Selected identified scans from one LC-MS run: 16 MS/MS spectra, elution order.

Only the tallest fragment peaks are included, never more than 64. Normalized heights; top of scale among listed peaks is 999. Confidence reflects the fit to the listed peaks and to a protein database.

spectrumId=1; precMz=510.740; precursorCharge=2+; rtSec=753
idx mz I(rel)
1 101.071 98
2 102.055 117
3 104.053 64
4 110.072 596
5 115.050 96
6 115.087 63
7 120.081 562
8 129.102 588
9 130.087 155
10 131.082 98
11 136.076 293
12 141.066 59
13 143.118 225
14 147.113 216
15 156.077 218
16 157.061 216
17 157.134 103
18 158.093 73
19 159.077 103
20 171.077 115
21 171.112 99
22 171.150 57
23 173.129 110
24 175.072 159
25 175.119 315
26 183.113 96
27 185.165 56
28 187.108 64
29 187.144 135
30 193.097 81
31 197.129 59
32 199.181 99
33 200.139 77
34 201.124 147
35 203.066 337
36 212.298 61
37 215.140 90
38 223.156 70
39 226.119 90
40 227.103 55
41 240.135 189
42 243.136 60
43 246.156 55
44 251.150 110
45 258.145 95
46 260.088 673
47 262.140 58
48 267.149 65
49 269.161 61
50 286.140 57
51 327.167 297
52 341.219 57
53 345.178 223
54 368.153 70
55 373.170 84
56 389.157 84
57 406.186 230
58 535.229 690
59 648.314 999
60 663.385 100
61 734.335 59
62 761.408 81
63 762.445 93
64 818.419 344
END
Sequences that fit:
1. SDGLIEC[+57.0215]AR (almost certain, 99%)
Formula: C40H69N13O16S
Calculated mass: 1019.4706 Da
Share of listed intensity explained: 40%
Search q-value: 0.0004
Peaks accounted for: immonium E 102.055 | y1-NH3 158.093 | a2 175.072 | y1 175.119 | b2 203.066 | y2 246.156 | b3 260.088 | internal-DGL 286.140 | a4 345.178 | b4 373.170 | y3-NH3 389.157 | y3 406.186 | y4 535.229 | y5 648.314 | y7 818.419

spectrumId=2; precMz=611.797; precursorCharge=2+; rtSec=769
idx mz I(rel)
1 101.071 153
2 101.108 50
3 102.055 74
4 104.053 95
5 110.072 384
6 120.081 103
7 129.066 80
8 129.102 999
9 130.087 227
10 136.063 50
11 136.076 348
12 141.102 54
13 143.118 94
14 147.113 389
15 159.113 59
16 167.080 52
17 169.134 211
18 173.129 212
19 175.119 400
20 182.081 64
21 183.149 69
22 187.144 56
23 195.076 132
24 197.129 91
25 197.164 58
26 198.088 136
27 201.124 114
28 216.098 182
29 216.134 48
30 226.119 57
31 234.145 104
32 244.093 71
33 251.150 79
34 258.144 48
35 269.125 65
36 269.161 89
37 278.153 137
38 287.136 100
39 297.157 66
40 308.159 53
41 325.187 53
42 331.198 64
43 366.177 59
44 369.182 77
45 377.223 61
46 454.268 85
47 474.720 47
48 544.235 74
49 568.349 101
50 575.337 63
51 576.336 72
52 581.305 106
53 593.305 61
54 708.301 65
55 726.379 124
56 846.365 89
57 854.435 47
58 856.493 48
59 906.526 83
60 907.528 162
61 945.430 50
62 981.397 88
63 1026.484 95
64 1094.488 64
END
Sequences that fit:
1. KLDQDMDVMK (highly likely, 90%)
Formula: C50H87N13O18S2
Calculated mass: 1221.5733 Da
Share of listed intensity explained: 32%
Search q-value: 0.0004
Peaks accounted for: immonium Q 101.071 | a1 101.108 | immonium M 104.053 | y1-H2O 129.102 | y1-NH3 130.087 | y1 147.113 | y2 278.153 | b6++ 366.177 | y3 377.223 | b7 846.365 | b8 945.430 | y8 981.397 | y9 1094.488

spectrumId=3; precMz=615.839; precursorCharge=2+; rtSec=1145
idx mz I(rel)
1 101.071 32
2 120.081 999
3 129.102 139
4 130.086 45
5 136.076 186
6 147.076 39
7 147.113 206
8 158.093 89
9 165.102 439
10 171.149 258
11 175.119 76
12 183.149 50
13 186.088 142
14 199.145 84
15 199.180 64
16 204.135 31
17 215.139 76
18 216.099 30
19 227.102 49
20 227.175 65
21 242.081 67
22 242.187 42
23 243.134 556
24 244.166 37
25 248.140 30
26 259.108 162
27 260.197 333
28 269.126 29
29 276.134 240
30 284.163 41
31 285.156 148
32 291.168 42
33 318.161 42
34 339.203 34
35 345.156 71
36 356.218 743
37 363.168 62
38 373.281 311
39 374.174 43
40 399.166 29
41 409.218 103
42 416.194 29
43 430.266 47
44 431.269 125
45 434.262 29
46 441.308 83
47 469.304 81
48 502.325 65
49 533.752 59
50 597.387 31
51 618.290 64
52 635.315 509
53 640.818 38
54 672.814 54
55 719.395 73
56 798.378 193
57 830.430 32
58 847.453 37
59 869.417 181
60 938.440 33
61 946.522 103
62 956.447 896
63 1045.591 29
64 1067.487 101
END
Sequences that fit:
1. NAVVQGIDSSLK (highly likely, 90%)
Formula: C52H91N15O19
Calculated mass: 1229.6616 Da
Share of listed intensity explained: 16%
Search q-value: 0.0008
Peaks accounted for: immonium Q 101.071 | y1-H2O 129.102 | y1-NH3 130.086 | y1 147.113 | a2 158.093 | b2 186.088 | y2-H2O 242.187 | y2 260.197 | b3 285.156 | y4 434.262 | y7 719.395 | y8-NH3 830.430 | y8 847.453 | y9 946.522 | y10 1045.591

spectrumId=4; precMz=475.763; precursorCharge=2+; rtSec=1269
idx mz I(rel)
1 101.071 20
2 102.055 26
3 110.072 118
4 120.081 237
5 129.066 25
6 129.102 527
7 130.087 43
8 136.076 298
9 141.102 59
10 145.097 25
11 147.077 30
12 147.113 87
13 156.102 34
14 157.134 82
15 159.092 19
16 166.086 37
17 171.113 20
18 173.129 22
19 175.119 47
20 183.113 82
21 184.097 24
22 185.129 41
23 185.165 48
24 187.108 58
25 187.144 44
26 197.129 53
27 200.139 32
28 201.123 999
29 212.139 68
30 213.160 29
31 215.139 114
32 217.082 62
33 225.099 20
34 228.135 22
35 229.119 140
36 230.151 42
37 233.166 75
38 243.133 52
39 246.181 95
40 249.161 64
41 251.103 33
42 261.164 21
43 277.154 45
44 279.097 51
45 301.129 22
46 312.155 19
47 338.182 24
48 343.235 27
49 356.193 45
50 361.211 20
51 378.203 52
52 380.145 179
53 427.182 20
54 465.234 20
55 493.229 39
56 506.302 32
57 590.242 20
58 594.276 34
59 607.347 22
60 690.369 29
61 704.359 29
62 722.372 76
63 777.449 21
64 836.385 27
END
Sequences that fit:
1. FIEISDVK (highly likely, 90%)
Formula: C44H71N9O14
Calculated mass: 949.5120 Da
Share of listed intensity explained: 24%
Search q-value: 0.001
Peaks accounted for: immonium E 102.055 | immonium F 120.081 | y1-H2O 129.102 | y1-NH3 130.087 | y1 147.113 | a2 233.166 | y2 246.181 | b2 261.164 | y3 361.211 | y6 690.369

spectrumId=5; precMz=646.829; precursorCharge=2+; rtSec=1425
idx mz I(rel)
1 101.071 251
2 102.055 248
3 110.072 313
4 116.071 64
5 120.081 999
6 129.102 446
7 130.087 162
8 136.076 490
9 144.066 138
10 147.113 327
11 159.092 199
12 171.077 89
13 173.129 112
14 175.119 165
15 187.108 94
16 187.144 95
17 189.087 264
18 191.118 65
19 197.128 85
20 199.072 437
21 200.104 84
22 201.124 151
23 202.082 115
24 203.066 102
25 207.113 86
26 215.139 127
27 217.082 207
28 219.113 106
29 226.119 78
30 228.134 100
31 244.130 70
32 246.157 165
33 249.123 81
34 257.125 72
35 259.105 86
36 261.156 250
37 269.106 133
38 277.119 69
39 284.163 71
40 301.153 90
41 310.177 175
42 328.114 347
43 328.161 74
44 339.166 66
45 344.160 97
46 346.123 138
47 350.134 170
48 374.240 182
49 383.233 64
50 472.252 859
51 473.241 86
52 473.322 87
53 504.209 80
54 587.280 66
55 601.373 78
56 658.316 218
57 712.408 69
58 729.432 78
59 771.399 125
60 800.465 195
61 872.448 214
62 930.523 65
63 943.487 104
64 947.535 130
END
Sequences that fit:
1. DTEFAQQVLNK (almost certain, 99%)
Formula: C56H89N15O20
Calculated mass: 1291.6408 Da
Share of listed intensity explained: 45%
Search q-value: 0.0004
Peaks accounted for: immonium Q 101.071 | immonium E 102.055 | immonium F 120.081 | y1-H2O 129.102 | y1-NH3 130.087 | y1 147.113 | a2 189.087 | b2-H2O 199.072 | b2 217.082 | y2-NH3 244.130 | y2 261.156 | b3-H2O 328.114 | internal-AQQ 328.161 | b3 346.123 | y3 374.240 | y5 601.373 | y6-NH3 712.408 | y6 729.432 | y7 800.465 | y8 947.535

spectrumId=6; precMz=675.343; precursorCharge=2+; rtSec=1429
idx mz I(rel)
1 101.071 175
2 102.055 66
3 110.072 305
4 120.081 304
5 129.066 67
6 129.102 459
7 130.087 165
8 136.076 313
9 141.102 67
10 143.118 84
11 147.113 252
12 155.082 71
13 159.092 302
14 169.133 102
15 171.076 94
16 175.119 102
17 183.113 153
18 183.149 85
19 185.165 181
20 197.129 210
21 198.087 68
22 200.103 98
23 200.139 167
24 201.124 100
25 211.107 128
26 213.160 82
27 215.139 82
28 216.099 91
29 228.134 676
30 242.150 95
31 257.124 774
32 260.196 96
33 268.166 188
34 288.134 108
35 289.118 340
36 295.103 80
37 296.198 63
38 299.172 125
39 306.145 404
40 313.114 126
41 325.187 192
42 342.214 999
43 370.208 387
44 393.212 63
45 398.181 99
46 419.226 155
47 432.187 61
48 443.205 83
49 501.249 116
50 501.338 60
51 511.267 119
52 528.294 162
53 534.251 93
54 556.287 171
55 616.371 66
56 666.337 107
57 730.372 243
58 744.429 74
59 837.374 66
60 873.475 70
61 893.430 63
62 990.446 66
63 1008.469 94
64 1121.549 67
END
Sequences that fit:
1. QSNFEQDLQLK (highly likely, 90%)
Formula: C58H92N16O21
Calculated mass: 1348.6623 Da
Share of listed intensity explained: 20%
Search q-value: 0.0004
Peaks accounted for: a1 101.071 | immonium E 102.055 | immonium F 120.081 | y1-H2O 129.102 | y1-NH3 130.087 | y1 147.113 | b2-H2O 198.087 | b2 216.099 | y2 260.196 | b3-NH3 313.114 | y4 501.338 | y5 616.371 | precursor-H2O++ 666.337 | y6 744.429 | y7 873.475

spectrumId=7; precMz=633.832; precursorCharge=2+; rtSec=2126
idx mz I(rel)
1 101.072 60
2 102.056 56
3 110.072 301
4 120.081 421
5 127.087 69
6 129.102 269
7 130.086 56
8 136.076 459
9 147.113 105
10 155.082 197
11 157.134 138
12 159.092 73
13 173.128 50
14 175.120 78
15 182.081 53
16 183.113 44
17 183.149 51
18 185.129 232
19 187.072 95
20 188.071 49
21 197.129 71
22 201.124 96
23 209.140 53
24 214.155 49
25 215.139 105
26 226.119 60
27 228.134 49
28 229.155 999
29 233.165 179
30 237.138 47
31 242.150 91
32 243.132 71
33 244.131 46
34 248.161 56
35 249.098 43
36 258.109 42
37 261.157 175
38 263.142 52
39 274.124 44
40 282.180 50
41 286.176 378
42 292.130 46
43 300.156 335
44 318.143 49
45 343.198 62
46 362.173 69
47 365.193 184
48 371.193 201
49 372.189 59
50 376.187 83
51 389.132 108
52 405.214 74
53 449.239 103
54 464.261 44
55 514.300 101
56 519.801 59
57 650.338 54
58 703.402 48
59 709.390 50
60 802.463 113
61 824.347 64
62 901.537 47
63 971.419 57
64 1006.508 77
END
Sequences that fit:
1. FLDLQSSIDTK (almost certain, 99%)
Formula: C56H91N13O20
Calculated mass: 1265.6503 Da
Share of listed intensity explained: 20%
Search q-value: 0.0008
Peaks accounted for: immonium Q 101.072 | immonium F 120.081 | y1-H2O 129.102 | y1-NH3 130.086 | y1 147.113 | a2 233.165 | y2 248.161 | b2 261.157 | b3 376.187 | y6 650.338 | y9 1006.508

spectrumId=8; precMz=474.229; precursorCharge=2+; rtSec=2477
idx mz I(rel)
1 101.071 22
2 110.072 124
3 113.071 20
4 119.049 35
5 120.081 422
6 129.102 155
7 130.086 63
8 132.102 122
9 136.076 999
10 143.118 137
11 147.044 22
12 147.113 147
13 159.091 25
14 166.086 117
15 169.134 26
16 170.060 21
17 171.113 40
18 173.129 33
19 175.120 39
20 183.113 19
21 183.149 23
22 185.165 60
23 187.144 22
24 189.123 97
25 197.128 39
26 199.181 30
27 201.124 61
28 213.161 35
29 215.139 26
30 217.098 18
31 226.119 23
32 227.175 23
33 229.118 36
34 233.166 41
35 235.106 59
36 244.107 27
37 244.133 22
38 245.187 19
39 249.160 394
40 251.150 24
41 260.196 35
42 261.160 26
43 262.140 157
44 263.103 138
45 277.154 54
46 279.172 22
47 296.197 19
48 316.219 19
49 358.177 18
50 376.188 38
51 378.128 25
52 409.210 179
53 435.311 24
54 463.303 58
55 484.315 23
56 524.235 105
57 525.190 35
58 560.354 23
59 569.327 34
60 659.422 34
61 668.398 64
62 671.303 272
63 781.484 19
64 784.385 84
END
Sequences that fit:
1. YLFDFDK (almost certain, 99%)
Formula: C47H62N8O13
Calculated mass: 946.4436 Da
Share of listed intensity explained: 65%
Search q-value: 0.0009
Peaks accounted for: immonium F 120.081 | y1-H2O 129.102 | y1-NH3 130.086 | immonium Y 136.076 | y1 147.113 | internal-LF-CO 233.166 | internal-FD-CO 235.106 | a2 249.160 | internal-LF 261.160 | y2 262.140 | internal-FD 263.103 | b2 277.154 | internal-LFD 376.188 | internal-DFD 378.128 | y3 409.210 | y4 524.235 | y5 671.303 | y6 784.385

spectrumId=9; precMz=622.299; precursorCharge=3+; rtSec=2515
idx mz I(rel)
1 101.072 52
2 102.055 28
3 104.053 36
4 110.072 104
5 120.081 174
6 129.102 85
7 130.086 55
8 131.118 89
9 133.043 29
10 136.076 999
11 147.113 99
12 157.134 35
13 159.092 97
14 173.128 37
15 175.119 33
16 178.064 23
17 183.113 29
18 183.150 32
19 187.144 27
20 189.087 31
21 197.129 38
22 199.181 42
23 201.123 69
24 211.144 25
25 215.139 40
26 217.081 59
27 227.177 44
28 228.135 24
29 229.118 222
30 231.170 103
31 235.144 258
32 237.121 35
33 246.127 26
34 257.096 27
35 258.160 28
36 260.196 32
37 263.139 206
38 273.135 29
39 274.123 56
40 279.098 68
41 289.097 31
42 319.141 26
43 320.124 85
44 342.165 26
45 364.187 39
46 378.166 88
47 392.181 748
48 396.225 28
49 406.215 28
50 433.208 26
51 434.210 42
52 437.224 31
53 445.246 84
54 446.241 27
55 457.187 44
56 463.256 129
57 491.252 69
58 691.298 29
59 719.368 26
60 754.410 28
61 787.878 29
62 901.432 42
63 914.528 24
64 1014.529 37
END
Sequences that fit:
1. LC[+57.0215]QLDENTHAFEFLK (highly likely, 90%)
Formula: C83H125N21O26S
Calculated mass: 1863.8825 Da
Share of listed intensity explained: 16%
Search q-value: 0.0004
Peaks accounted for: immonium Q 101.072 | immonium E 102.055 | immonium H 110.072 | immonium F 120.081 | y1-H2O 129.102 | y1-NH3 130.086 | immonium C(cam) 133.043 | y1 147.113 | a2 246.127 | y2 260.196 | b2 274.123 | y7++ 446.241 | y6 754.410 | y13-NH3++ 787.878

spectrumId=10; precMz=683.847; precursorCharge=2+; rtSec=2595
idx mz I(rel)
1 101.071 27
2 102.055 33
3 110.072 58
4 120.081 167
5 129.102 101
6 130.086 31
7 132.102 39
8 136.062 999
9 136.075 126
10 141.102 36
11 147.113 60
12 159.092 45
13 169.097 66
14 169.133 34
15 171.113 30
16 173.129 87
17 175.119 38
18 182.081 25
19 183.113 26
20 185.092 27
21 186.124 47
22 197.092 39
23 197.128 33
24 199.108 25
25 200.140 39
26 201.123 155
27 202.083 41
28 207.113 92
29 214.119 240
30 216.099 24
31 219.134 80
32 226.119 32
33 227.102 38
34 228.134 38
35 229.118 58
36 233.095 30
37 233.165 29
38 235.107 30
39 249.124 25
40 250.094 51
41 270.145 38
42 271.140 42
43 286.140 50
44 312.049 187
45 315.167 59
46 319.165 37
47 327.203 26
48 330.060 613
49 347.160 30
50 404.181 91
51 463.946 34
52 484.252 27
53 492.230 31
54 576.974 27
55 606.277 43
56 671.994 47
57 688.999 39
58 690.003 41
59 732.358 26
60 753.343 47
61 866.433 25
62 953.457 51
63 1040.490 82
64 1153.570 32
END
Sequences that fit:
1. VNLSSLFNSEEK (almost certain, 99%)
Formula: C59H95N15O22
Calculated mass: 1365.6776 Da
Share of listed intensity explained: 21%
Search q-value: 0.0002
Peaks accounted for: immonium E 102.055 | immonium F 120.081 | y1-H2O 129.102 | y1-NH3 130.086 | y1 147.113 | a2 186.124 | b2-NH3 197.092 | b2 214.119 | b3 327.203 | y4 492.230 | y5 606.277 | y6 753.343 | y7 866.433 | y8 953.457 | y9 1040.490 | y10 1153.570

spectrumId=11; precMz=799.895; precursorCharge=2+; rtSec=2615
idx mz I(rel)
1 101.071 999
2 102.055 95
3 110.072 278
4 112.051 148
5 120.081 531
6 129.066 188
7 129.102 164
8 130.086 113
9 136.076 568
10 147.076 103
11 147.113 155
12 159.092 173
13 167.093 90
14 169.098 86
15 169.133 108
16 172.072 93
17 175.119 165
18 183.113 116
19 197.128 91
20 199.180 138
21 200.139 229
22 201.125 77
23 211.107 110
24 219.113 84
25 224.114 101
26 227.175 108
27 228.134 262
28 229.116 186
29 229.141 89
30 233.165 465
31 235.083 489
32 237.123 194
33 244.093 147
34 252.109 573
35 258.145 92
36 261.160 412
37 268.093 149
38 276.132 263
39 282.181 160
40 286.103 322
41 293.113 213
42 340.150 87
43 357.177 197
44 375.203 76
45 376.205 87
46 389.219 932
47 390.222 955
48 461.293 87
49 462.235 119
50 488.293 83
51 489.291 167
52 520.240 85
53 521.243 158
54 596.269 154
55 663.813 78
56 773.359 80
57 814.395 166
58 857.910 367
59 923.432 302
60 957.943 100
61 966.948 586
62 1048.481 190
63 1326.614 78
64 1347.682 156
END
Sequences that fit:
1. NHPWFNEVIWEK (highly likely, 90%)
Formula: C77H103N19O19
Calculated mass: 1597.7678 Da
Share of listed intensity explained: 21%
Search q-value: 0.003
Peaks accounted for: immonium E 102.055 | immonium H 110.072 | immonium F 120.081 | y1-H2O 129.102 | y1-NH3 130.086 | y1 147.113 | immonium W 159.092 | a2 224.114 | b2-NH3 235.083 | b2 252.109 | y2-H2O 258.145 | y3 462.235 | y10 1347.682

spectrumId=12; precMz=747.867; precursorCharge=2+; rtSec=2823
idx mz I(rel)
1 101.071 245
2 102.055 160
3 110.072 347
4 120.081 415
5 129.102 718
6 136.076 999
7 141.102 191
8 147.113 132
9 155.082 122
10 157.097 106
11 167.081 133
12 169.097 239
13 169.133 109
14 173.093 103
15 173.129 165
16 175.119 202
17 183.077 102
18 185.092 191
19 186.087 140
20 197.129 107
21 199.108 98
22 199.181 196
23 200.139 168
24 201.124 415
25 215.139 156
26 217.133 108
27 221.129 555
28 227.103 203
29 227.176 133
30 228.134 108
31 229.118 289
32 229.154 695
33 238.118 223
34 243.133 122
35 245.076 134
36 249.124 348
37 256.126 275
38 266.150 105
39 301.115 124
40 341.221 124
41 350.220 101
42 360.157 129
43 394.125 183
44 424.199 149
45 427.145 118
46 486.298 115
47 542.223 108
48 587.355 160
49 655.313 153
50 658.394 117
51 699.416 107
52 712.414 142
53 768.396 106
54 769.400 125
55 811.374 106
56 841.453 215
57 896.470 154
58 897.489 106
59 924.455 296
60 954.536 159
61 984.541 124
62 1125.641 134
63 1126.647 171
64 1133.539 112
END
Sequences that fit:
1. DDYFLETVHSLR (highly likely, 90%)
Formula: C67H99N17O22
Calculated mass: 1493.7151 Da
Share of listed intensity explained: 22%
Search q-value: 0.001
Peaks accounted for: immonium E 102.055 | immonium H 110.072 | immonium F 120.081 | immonium Y 136.076 | y1 175.119 | b3 394.125 | y6 712.414 | y7 841.453 | y8 954.536

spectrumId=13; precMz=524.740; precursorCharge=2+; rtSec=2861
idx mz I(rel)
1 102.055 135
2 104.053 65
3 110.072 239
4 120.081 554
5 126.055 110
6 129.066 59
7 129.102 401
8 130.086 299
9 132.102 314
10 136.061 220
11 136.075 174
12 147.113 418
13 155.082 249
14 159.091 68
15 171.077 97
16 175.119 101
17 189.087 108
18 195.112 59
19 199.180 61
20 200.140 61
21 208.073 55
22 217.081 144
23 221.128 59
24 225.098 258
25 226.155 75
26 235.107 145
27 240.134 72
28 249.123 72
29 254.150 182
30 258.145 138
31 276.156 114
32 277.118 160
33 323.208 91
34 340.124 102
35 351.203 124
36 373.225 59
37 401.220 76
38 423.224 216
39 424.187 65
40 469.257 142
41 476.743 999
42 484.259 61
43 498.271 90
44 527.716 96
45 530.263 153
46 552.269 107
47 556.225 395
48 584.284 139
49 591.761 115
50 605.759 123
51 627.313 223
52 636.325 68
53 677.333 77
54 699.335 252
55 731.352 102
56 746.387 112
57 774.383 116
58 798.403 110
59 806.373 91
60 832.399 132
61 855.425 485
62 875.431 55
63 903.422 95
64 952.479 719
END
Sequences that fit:
1. TDTFDFFR (highly likely, 90%)
Formula: C49H65N11O15
Calculated mass: 1047.4662 Da
Share of listed intensity explained: 13%
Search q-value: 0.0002
Peaks accounted for: immonium F 120.081 | y1 175.119 | a2 189.087 | b2 217.081 | y3 469.257 | y4 584.284 | y5 731.352 | y6 832.399

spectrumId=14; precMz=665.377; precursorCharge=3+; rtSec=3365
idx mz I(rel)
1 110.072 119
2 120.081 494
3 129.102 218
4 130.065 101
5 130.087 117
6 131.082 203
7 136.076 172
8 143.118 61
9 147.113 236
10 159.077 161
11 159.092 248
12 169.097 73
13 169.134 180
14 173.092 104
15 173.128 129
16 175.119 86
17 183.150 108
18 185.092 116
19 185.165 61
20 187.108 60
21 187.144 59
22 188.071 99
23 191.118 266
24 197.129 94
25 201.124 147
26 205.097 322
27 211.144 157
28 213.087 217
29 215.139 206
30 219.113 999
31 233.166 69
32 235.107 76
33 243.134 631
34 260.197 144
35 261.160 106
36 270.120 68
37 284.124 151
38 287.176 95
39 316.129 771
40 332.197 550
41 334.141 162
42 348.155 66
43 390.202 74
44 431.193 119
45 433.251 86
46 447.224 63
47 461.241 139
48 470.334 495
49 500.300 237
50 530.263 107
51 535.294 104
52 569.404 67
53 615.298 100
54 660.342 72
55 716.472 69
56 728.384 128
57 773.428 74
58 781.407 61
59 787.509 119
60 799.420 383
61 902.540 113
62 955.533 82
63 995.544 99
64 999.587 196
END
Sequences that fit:
1. KELDEIAPVPDAFVPIIK (almost certain, 99%)
Formula: C94H152N20O27
Calculated mass: 1993.1136 Da
Share of listed intensity explained: 34%
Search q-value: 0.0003
Peaks accounted for: immonium F 120.081 | y1-H2O 129.102 | y1-NH3 130.087 | y1 147.113 | y3++ 187.144 | y2 260.197 | internal-PDA 284.124 | internal-DAF 334.141 | internal-PDAF 431.193 | y4 470.334 | y9++ 500.300 | internal-PDAFV 530.263 | y5 569.404 | b5 615.298 | y6 716.472 | b6 728.384 | b7-H2O 781.407 | y7 787.509 | b7 799.420 | y8 902.540 | b9 995.544 | y9 999.587

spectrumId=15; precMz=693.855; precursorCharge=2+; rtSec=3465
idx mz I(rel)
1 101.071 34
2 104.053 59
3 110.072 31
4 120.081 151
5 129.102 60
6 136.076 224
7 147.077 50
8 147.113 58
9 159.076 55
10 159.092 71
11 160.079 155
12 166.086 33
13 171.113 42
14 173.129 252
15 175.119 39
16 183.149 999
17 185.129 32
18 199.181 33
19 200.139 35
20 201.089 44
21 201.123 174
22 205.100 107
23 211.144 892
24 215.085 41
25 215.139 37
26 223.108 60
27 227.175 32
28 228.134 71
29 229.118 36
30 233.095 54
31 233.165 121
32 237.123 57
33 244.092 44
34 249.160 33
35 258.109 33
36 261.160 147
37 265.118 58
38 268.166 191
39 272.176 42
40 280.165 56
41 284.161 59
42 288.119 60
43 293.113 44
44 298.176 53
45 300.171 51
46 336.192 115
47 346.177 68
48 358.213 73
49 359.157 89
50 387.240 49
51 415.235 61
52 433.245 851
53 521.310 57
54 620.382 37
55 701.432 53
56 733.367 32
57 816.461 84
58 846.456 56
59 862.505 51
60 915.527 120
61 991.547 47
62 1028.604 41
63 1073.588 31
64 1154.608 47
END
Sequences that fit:
1. MTYEELVNFLK (highly likely, 90%)
Formula: C64H99N13O19S
Calculated mass: 1385.6901 Da
Share of listed intensity explained: 14%
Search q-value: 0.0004
Peaks accounted for: immonium M 104.053 | immonium F 120.081 | y1-H2O 129.102 | immonium Y 136.076 | y1 147.113 | a2 205.100 | b2-H2O 215.085 | b2 233.095 | y4 521.310 | y5 620.382 | y7 862.505 | y8 991.547 | y9 1154.608

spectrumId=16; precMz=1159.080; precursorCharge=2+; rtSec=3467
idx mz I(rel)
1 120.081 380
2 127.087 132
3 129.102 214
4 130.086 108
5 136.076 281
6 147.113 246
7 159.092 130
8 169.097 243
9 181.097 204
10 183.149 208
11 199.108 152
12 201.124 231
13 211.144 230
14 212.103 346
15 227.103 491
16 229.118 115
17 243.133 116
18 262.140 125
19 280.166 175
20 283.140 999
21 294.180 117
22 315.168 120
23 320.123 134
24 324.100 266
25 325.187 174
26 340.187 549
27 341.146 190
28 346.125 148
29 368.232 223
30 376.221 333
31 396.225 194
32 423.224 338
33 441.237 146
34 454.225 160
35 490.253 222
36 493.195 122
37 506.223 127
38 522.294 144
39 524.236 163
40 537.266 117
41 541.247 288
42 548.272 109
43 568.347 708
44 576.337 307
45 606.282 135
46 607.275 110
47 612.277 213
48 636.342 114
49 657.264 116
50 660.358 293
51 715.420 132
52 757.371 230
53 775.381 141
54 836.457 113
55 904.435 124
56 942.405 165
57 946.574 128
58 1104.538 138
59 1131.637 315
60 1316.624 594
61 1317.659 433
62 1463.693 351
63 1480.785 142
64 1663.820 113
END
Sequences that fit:
1. LSNPELTVFPDSLEDAVDIDK (almost certain, 99%)
Formula: C102H161N23O38
Calculated mass: 2316.1373 Da
Share of listed intensity explained: 34%
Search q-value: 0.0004
Peaks accounted for: immonium F 120.081 | y1-H2O 129.102 | y1-NH3 130.086 | y1 147.113 | b2 201.124 | y2 262.140 | b3 315.168 | internal-PEL 340.187 | internal-NPE 341.146 | internal-PELT 441.237 | y4 490.253 | b5-NH3 524.236 | b6-H2O 636.342 | y6 660.358 | y7-H2O 757.371 | y7 775.381 | b8-H2O 836.457 | y8 904.435 | y10 1104.538 | y12 1316.624 | y13 1463.693 | y15 1663.820

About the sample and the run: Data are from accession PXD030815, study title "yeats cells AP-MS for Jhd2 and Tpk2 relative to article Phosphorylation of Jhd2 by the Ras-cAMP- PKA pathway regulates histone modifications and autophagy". Species: Saccharomyces cerevisiae. Sample details: material: affinity-purified protein complexes from cell lysate; medium: YPD rich medium; time: grown to OD600 1.0; extract: anti-FLAG or IgG bead affinity purification, on-bead trypsin digest. Enzymatic digestion was performed using trypsin. Spectra were acquired by HCD fragmentation; the instrument was Q Exactive HF.